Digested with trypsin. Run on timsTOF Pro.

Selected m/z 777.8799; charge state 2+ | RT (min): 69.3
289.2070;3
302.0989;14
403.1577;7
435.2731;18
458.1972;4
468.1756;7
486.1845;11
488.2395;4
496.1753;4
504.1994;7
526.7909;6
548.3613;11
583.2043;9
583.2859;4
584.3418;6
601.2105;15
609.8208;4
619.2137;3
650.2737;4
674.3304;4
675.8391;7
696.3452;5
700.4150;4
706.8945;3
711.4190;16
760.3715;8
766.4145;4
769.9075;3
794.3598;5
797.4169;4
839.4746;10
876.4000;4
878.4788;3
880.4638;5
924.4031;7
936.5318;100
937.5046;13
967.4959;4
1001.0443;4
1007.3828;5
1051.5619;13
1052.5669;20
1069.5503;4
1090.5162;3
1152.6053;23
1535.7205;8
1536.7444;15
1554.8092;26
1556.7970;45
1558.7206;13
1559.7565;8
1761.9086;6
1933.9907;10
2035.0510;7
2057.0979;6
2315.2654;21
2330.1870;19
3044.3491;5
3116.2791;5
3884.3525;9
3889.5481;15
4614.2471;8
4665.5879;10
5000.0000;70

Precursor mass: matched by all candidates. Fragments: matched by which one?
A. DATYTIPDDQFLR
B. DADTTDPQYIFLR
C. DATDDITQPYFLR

B fits best. Match counts for b and y ions: 1 for A, 11 for B and 2 for C.

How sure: near certain
Interpreted peaks: b3 302.0989; y3 435.2731; b5-H2O 486.1845; b5 504.1994; y4 548.3613; b6-H2O 601.2105; b6 619.2137; y11-H2O++ 675.8391; y5 711.4190; y6 839.4746; y7 936.5318; b9 1007.3828; y8 1051.5619; y9 1152.6053